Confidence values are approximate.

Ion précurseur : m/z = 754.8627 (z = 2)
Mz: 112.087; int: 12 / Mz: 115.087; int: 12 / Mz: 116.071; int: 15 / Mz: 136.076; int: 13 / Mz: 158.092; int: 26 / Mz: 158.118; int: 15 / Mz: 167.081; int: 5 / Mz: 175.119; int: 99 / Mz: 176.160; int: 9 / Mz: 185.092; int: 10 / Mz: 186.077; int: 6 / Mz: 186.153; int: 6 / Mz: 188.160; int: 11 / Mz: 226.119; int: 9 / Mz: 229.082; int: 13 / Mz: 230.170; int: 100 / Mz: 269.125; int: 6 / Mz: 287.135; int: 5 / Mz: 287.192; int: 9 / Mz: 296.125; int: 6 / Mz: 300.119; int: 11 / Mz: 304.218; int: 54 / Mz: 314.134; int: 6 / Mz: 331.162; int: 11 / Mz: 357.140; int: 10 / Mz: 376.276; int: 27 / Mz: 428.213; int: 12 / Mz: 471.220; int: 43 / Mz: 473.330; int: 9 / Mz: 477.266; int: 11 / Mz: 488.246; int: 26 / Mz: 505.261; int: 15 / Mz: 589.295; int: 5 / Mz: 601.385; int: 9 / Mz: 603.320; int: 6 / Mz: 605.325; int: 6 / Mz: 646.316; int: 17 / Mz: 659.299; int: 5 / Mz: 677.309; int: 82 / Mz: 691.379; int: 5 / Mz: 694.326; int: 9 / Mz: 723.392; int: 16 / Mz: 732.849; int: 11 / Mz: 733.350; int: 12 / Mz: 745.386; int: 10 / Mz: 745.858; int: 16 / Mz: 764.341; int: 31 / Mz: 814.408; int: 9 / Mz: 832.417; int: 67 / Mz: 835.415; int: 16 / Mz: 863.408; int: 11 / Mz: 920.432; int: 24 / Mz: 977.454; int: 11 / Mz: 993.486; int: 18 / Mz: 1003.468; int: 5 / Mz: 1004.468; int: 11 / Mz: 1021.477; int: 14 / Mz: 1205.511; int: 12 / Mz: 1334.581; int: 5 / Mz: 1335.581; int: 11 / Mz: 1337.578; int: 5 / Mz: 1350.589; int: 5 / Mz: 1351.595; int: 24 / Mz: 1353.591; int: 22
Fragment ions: y1 +R (175.119); y4 +PSE (488.246); y5 +T (589.295); y6 +G (646.316); y7 +V (745.386); y8 +S (832.417); y10 +GD (1004.468); b1 +(tmt)-G (287.192); b2 +W(diox) (505.261); b4 +GD (677.309); b5 +S (764.341); b6 +V (863.408); b7 +G (920.432); b8 +T (1021.477); y1-NH3 (158.092); y2-NH3 (287.135); y4-NH3 (471.220); y8-H2O (814.408); y11-NH3 (1205.511); b4-H2O (659.299); b8-H2O (1003.468); a2 (477.266); a6 (835.415); a8 (993.486); parent-H2O²⁺ (745.858); internal PS-H2O (167.081); internal PS (185.092); internal PSE-H2O (296.125); internal PSE (314.134); immonium R-NH3 (112.087); intact tag (230.170)
Best candidate: (tmt)-GW(diox)GDSVGTPSER
Estimated probability: 90%
Not ruled out: none
Mods: a TMT 6/10/11-plex tag on the N-terminus and dioxidation on W2; Monoisotopic mass: 1507.7106 Da; Mass error: +0.2 ppm; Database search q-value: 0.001; Taxon: Mus musculus; Measured neutral mass: 1507.711 Da

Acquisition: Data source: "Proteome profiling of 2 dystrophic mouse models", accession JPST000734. The sample was prepared from Mus musculus. Conditions of this sample: strain: C57BL/6 background; material: tibialis anterior muscle; health: mixed: healthy and Duchenne muscular dystrophy models; time: 80 weeks of age; multiplexed genotypes: wild type, mdx, mdx52 (3 mice each); fraction: IEF fraction 35. Enzymatic digestion was performed using trypsin. Precursors were fragmented using HCD; instrument: Q Exactive.